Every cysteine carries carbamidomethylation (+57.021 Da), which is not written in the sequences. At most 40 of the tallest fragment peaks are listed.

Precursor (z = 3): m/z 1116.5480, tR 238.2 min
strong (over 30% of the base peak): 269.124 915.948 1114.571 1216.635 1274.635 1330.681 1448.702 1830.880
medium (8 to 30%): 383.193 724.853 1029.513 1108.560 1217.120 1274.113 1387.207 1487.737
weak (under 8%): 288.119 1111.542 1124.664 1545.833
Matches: {"SAESAELLDGFAVNIPGEVPLFVNEDRSDEK": 0.90}
Mass error: +0.5 ppm; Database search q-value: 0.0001; Order taken from the database: S1-E3, S4-E6, D9-F11, A12-V13, N14-I15, P16-V19, P20-K31
Assignments: 288.119 b3 | 383.193 int(PGEV) | 724.853 y12^2 | 915.948 y16^2 | 1029.513 y18^2 | 1114.571 y20^2 | 1274.113 y23^2 | 1330.681 y24^2 | 1387.207 y25^2 | 1448.702 y12 | 1830.880 y16

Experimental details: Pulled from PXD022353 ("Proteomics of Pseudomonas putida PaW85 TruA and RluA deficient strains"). Organism: Pseudomonas putida KT2440. Experimental condition: strain: PaW85 (KT2440 isogenic); material: whole cells; genotype: truA deletion; medium: M9 glucose + casamino acids; time: mid-log phase. Proteins were cut into peptides with trypsin. Data were collected on LTQ Orbitrap XL.